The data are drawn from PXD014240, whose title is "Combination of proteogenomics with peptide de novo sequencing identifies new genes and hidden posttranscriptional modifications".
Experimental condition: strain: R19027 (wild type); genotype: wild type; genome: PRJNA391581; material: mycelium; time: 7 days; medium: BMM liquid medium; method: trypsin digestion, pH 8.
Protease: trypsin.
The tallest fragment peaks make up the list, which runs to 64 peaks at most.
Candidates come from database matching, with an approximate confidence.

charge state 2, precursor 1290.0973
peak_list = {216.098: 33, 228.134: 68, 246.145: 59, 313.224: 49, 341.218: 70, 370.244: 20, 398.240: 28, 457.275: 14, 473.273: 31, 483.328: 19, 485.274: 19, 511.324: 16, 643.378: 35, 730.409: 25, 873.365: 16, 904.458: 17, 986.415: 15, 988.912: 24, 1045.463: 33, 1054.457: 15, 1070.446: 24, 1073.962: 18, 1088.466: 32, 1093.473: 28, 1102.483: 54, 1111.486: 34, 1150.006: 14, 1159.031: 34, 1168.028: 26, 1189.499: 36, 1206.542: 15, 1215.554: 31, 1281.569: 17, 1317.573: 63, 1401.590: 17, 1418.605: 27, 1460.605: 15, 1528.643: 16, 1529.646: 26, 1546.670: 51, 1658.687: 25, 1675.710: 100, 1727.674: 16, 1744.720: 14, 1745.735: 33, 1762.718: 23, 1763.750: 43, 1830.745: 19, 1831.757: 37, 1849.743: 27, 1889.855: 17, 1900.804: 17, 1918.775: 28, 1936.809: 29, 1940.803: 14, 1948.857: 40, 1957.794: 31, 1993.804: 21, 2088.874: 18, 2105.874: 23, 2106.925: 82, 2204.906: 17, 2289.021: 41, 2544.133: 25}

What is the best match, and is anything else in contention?
#1 SQGTSQTSSSHTQTQESSSGLGGLLN [firm]

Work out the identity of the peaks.
- 216.098: b2
- 228.134: y2-H2O
- 246.145: y2
- 341.218: y3-H2O
- 398.240: y4-H2O
- 473.273: y5
- 643.378: y7
- 730.409: y8
- 873.365: b17-NH3^2
- 904.458: y10
- 988.912: b20-NH3^2
- 1045.463: b21-NH3^2
- 1070.446: b11-H2O
- 1073.962: b22-NH3^2
- 1088.466: b11
- 1102.483: b23-NH3^2
- 1159.031: b24-NH3^2
- 1189.499: b12
- 1215.554: b25-NH3^2
- 1281.569: parent-NH3^2
- 1317.573: b13
- 1401.590: b14-NH3
- 1418.605: b14
- 1528.643: b15-H2O
- 1529.646: b15-NH3
- 1546.670: b15
- 1658.687: b16-NH3
- 1675.710: b16
- 1744.720: b17-H2O
- 1745.735: b17-NH3
- 1762.718: b17
- 1831.757: b18-H2O
- 1849.743: b18
- 1889.855: y19
- 1918.775: b19-H2O
- 1936.809: b19
- 1993.804: b20
- 2088.874: b21-H2O
- 2106.925: b21
- 2289.021: y23-H2O